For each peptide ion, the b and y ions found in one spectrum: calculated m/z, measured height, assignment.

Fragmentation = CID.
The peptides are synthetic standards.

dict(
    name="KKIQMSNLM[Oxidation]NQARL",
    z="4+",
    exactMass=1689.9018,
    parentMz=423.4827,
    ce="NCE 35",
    masses=[124.099, 129.102, 132.102, 180.124, 210.465, 244.153, 249.674, 257.197, 277.490, 288.203, 301.174, 315.185, 315.194, 359.240, 364.196, 370.281, 374.692, 402.211, 431.234, 468.576, 472.273, 487.299, 498.340, 520.610, 521.610, 545.791, 597.292, 601.342, 629.380, 661.321, 666.842, 702.360, 716.412, 748.377, 780.411, 781.911, 830.455, 943.539],
    heights=[1, 49, 70, 9, 6, 35, 4, 15, 16, 105, 137, 47, 47, 987, 999, 38, 155, 412, 77, 92, 705, 172, 39, 515, 253, 470, 64, 520, 13, 21, 30, 13, 59, 57, 1, 1, 3, 2],
    ion=["b3^3", "b2^2", "y1", "y3^2", "b5^3", "y4^2", "b4^2", "b2", "b7^3", "y2", "y5^2", "b8^3", "b5^2", "y3", "b9^3", "b3", "y6^2", "b10^3", "y7^2", "b12^3", "b8^2", "y4", "b4", "b13^3", "y13^3", "b9^2", "y10^2", "y5", "b5", "y11^2", "b11^2", "b12^2", "b6", "y6", "b13^2", "y13^2", "b7", "b8"]
)

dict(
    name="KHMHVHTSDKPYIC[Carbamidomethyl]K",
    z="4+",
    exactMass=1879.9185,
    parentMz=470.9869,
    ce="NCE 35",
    masses=[133.072, 133.584, 147.113, 199.104, 210.617, 257.467, 266.161, 267.634, 270.151, 291.150, 292.149, 307.143, 308.493, 317.168, 320.161, 337.504, 340.675, 385.698, 397.202, 401.201, 404.723, 416.873, 420.228, 433.552, 436.221, 449.896, 479.737, 487.907, 495.582, 505.752, 534.261, 539.262, 556.276, 583.291, 601.298, 624.806, 633.329, 649.825, 674.340, 680.344, 731.356, 742.869, 770.388, 787.898, 808.390, 808.439, 867.914, 871.436, 923.466, 958.468, 1010.498, 1073.495, 1111.545, 1201.589, 1248.604],
    heights=[2, 2, 42, 16, 6, 8, 68, 33, 51, 11, 13, 177, 60, 149, 17, 12, 999, 271, 73, 62, 265, 719, 207, 92, 169, 241, 29, 29, 243, 238, 271, 581, 994, 326, 356, 398, 259, 81, 169, 496, 22, 470, 48, 36, 255, 255, 2, 10, 32, 3, 41, 25, 22, 1, 15],
    ion=["b3^3", "b2^2", "y1", "b3^2", "y3^2", "b6^3", "b2", "b4^2", "y6^3", "b7^3", "y4^2", "y2", "y7^3", "b5^2", "b8^3", "y8^3", "y5^2", "b6^2", "b3", "b10^3", "y6^2", "y10^3", "y3", "b11^3", "b7^2", "y11^3", "b8^2", "b12^3", "y12^3", "y8^2", "b4", "y13^3", "y9^2", "y4", "b10^2", "y10^2", "b5", "b11^2", "y11^2", "y5", "b12^2", "y12^2", "b6", "b13^2", "y13^2", "y6", "b14^2", "b7", "y7", "b8", "y8", "b9", "y9", "b10", "y10"]
)

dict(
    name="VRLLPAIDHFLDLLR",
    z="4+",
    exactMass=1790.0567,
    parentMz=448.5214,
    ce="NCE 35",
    masses=[144.605, 175.119, 185.134, 201.147, 241.676, 256.177, 258.661, 288.203, 290.202, 305.180, 315.203, 339.206, 343.522, 369.261, 381.217, 382.263, 388.229, 388.737, 401.287, 425.924, 439.777, 457.266, 464.266, 474.942, 482.345, 501.961, 508.306, 512.636, 514.780, 516.314, 539.656, 564.670, 571.322, 579.398, 581.840, 606.840, 629.398, 638.382, 650.435, 655.367, 695.896, 752.438, 763.519, 776.466, 878.546, 913.525, 1028.552, 1141.636],
    heights=[1, 15, 7, 21, 122, 36, 10, 73, 504, 6, 5, 3, 3, 168, 258, 161, 1, 28, 64, 8, 10, 19, 54, 13, 999, 4, 65, 6, 566, 95, 4, 13, 854, 3, 86, 471, 27, 43, 176, 889, 181, 18, 1, 11, 1, 4, 1, 1],
    ion=["y2^2", "y1", "b3^2", "y3^2", "b4^2", "b2", "y4^2", "y2", "b5^2", "y7^3", "y5^2", "b9^3", "y8^3", "b3", "y9^3", "b7^2", "b10^3", "y6^2", "y3", "b11^3", "b8^2", "y7^2", "b12^3", "y12^3", "b4", "b13^3", "b9^2", "y13^3", "y8^2", "y4", "b14^3", "y14^3", "y9^2", "b5", "b10^2", "y10^2", "y5", "b11^2", "b6", "y11^2", "b12^2", "b13^2", "b7", "y6", "b8", "y7", "y8", "y9"]
)

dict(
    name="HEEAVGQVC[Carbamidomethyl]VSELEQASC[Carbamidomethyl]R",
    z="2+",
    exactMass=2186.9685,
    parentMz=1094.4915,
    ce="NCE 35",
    masses=[335.150, 396.151, 422.182, 467.188, 493.219, 505.722, 540.243, 566.257, 621.277, 623.278, 663.293, 669.792, 719.327, 750.320, 751.337, 783.356, 784.357, 811.867, 848.386, 850.405, 861.401, 863.404, 896.919, 927.420, 961.441, 992.447, 1007.436, 1010.436, 1025.962, 1079.479, 1109.504, 1178.547, 1196.536, 1325.579, 1338.578, 1437.646, 1438.663, 1565.705, 1567.706, 1622.726, 1695.764, 1721.795, 1766.801, 1792.832, 1853.833, 1921.874],
    heights=[17, 74, 122, 176, 117, 9, 6, 404, 262, 100, 1, 9, 4, 265, 362, 4, 2, 8, 4, 471, 24, 318, 8, 4, 21, 187, 2, 177, 25, 592, 226, 278, 77, 128, 999, 466, 511, 137, 220, 919, 93, 183, 99, 196, 21, 166],
    ion=["y2", "b3", "y3", "b4", "y4", "b9^2", "y9^2", "b5", "y5", "b6", "b12^2", "y11^2", "y12^2", "y6", "b7", "y13^2", "b14^2", "y14^2", "b15^2", "b8", "y15^2", "y7", "y16^2", "b17^2", "y17^2", "y8", "b18^2", "b9", "y18^2", "y9", "b10", "y10", "b11", "b12", "y11", "y12", "b13", "y13", "b14", "y14", "b15", "y15", "b16", "y16", "b17", "y17"]
)

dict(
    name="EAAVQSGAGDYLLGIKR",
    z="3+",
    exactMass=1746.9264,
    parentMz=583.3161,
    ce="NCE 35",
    masses=[175.119, 201.087, 208.653, 237.163, 272.124, 293.705, 303.214, 350.247, 371.193, 416.298, 431.779, 473.319, 489.293, 499.251, 517.803, 553.322, 586.283, 586.404, 625.349, 643.305, 689.378, 699.488, 714.342, 738.912, 771.363, 774.431, 787.415, 809.949, 862.551, 886.390, 977.578, 1034.599, 1049.453, 1105.636, 1162.537, 1162.658],
    heights=[3, 4, 1, 3, 9, 3, 4, 1, 8, 4, 15, 19, 8, 6, 82, 38, 3, 3, 763, 3, 999, 12, 6, 82, 2, 108, 2, 3, 10, 1, 1, 3, 1, 1, 1, 1],
    ion=["y1", "b2", "y3^2", "y4^2", "b3", "y5^2", "y2", "y6^2", "b4", "y3", "y7^2", "y4", "y8^2", "b5", "y9^2", "y10^2", "b6", "y5", "y12^2", "b7", "y13^2", "y6", "b8", "y14^2", "b9", "y15^2", "b16^2", "y16^2", "y7", "b10", "y8", "y9", "b11", "y10", "b12", "y11"]
)

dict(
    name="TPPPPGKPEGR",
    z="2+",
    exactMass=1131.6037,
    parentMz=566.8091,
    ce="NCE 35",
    masses=[175.119, 199.108, 232.140, 293.669, 296.160, 322.180, 370.706, 386.721, 393.213, 419.233, 451.243, 458.236, 467.759, 490.266, 516.285, 547.287, 586.331, 643.352, 675.382, 740.405, 772.435, 837.458, 901.478, 934.510, 958.499, 1031.563],
    heights=[2, 36, 49, 1, 15, 1, 59, 1, 3, 111, 10, 42, 999, 11, 129, 19, 3, 7, 15, 67, 3, 103, 47, 258, 4, 1],
    ion=["y1", "b2", "y2", "y5^2", "b3", "y6^2", "y7^2", "b8^2", "b4", "y8^2", "b9^2", "y4", "y9^2", "b5", "y10^2", "b6", "y5", "y6", "b7", "y7", "b8", "y8", "b9", "y9", "b10", "y10"]
)

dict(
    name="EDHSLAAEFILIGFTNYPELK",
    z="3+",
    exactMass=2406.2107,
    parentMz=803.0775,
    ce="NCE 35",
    masses=[243.650, 245.077, 260.197, 325.181, 327.148, 362.667, 382.136, 382.203, 389.239, 427.188, 469.168, 486.292, 500.722, 506.261, 534.772, 582.252, 591.314, 613.806, 647.856, 649.356, 653.289, 670.348, 698.859, 704.398, 724.326, 763.398, 777.932, 822.917, 842.453, 853.369, 864.446, 877.972, 879.938, 970.032, 1000.437, 1009.997, 1011.515, 1013.548, 1068.536, 1074.518, 1082.078, 1113.521, 1139.591, 1181.620, 1226.605, 1294.704, 1339.689, 1396.711, 1407.788, 1543.779, 1644.827, 1758.870, 1921.933],
    heights=[7, 4, 66, 1, 2, 4, 8, 8, 22, 4, 16, 999, 44, 29, 20, 50, 143, 439, 92, 289, 25, 376, 527, 22, 29, 440, 34, 307, 9, 49, 345, 10, 165, 8, 97, 63, 491, 75, 885, 182, 11, 179, 13, 145, 196, 32, 76, 28, 6, 5, 1, 1, 3],
    ion=["y4^2", "b2", "y2", "y5^2", "b6^2", "b7^2", "b3", "y6^2", "y3", "b8^2", "b4", "y4", "b9^2", "y8^2", "y9^2", "b5", "y10^2", "b11^2", "y11^2", "y5", "b6", "b12^2", "b13^2", "y12^2", "b7", "y6", "y13^2", "b15^2", "y14^2", "b8", "y7", "y15^2", "b16^2", "y17^2", "b9", "b18^2", "y8", "y18^2", "y9", "b19^2", "y19^2", "b10", "y20^2", "y10", "b11", "y11", "b12", "b13", "y12", "b14", "b15", "b16", "b17"]
)

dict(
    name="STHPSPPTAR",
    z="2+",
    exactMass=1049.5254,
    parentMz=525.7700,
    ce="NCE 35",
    masses=[175.119, 189.087, 246.156, 271.158, 304.145, 326.146, 347.204, 352.672, 363.201, 403.196, 423.199, 431.730, 444.257, 482.254, 510.231, 541.309, 607.283, 628.341, 704.336, 725.394, 805.384, 862.453, 876.421],
    heights=[6, 1, 11, 14, 3, 239, 1, 1, 62, 1, 188, 416, 5, 9, 47, 77, 1, 57, 1, 999, 2, 7, 5],
    ion=["y1", "b2", "y2", "y5^2", "b6^2", "b3", "y3", "b7^2", "y7^2", "b8^2", "b4", "y8^2", "y4", "y9^2", "b5", "y5", "b6", "y6", "b7", "y7", "b8", "y8", "b9"]
)

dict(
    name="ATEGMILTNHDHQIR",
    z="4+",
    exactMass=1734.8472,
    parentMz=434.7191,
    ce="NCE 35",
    masses=[173.092, 175.119, 185.112, 223.454, 269.140, 277.164, 288.203, 302.135, 307.155, 334.677, 340.837, 359.156, 403.207, 416.227, 416.262, 460.228, 478.914, 483.558, 490.197, 510.752, 521.928, 534.761, 553.320, 567.294, 603.281, 623.836, 660.804, 668.347, 689.356, 716.365, 717.867, 781.375, 782.388, 805.406, 817.412, 832.912, 919.449, 931.455, 1020.497, 1133.581],
    heights=[103, 7, 4, 6, 1, 23, 9, 13, 5, 15, 38, 7, 25, 87, 87, 87, 360, 3, 24, 435, 999, 7, 52, 185, 28, 105, 3, 4, 13, 3, 49, 1, 1, 1, 1, 1, 1, 1, 1, 1],
    ion=["b2", "y1", "y4^3", "y5^3", "y6^3", "y4^2", "y2", "b3", "y7^3", "y5^2", "y8^3", "b4", "y6^2", "y10^3", "y3", "y7^2", "y12^3", "b13^3", "b5", "y8^2", "y13^3", "b10^2", "y4", "y9^2", "b6", "y10^2", "b12^2", "y5", "y11^2", "b7", "y12^2", "b14^2", "y13^2", "y6", "b8", "y14^2", "y7", "b9", "y8", "y9"]
)

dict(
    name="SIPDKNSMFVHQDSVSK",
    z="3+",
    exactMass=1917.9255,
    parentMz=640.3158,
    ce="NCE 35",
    masses=[201.123, 234.145, 268.140, 271.153, 298.176, 328.174, 332.169, 333.213, 400.698, 413.203, 420.245, 437.210, 450.233, 510.745, 523.767, 535.272, 541.298, 560.279, 589.287, 628.808, 655.341, 663.331, 689.825, 692.838, 742.373, 750.351, 753.872, 793.867, 800.390, 811.386, 843.401, 859.912, 873.413, 886.917, 899.458, 916.454, 1020.482, 1046.526, 1119.550, 1177.567, 1264.599, 1378.642],
    heights=[15, 6, 1, 2, 1, 1, 1, 5, 38, 6, 41, 2, 17, 15, 4, 23, 11, 30, 13, 47, 3, 30, 67, 3, 1, 32, 60, 4, 44, 31, 17, 999, 11, 17, 10, 1, 7, 7, 13, 2, 1, 5],
    ion=["b2", "y2", "y5^2", "b5^2", "b3", "b6^2", "y6^2", "y3", "y7^2", "b4", "y4", "b8^2", "y8^2", "b9^2", "y9^2", "y5", "b5", "b10^2", "y10^2", "b11^2", "b6", "y6", "y12^2", "b12^2", "b7", "b13^2", "y13^2", "b14^2", "y7", "y14^2", "b15^2", "y15^2", "b8", "b16^2", "y8", "y16^2", "b9", "y9", "b10", "y10", "y11", "y12"]
)

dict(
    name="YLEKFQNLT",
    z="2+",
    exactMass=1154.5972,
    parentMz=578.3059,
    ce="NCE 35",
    masses=[233.150, 277.155, 341.184, 347.193, 406.197, 440.232, 462.235, 475.251, 496.774, 518.777, 534.292, 622.320, 681.361, 750.414, 809.419, 879.457, 923.462, 992.541, 1036.546],
    heights=[84, 259, 2, 58, 135, 18, 186, 53, 44, 999, 117, 69, 80, 153, 234, 520, 269, 22, 67],
    ion=["y2", "b2", "b5^2", "y3", "b3", "y7^2", "b7^2", "y4", "y8^2", "b8^2", "b4", "y5", "b5", "y6", "b6", "y7", "b7", "y8", "b8"]
)

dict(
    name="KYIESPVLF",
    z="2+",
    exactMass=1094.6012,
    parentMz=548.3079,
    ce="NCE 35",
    masses=[166.086, 279.170, 292.166, 311.166, 359.692, 378.239, 405.250, 409.226, 465.768, 475.292, 534.292, 562.324, 621.324, 691.366, 718.377, 804.450, 817.445, 930.529, 967.513],
    heights=[227, 504, 13, 3, 9, 7, 90, 55, 430, 196, 222, 177, 196, 72, 5, 23, 985, 999, 5],
    ion=["y1", "y2", "b2", "b5^2", "b6^2", "y3", "b3", "b7^2", "b8^2", "y4", "b4", "y5", "b5", "y6", "b6", "y7", "b7", "b8", "y8"]
)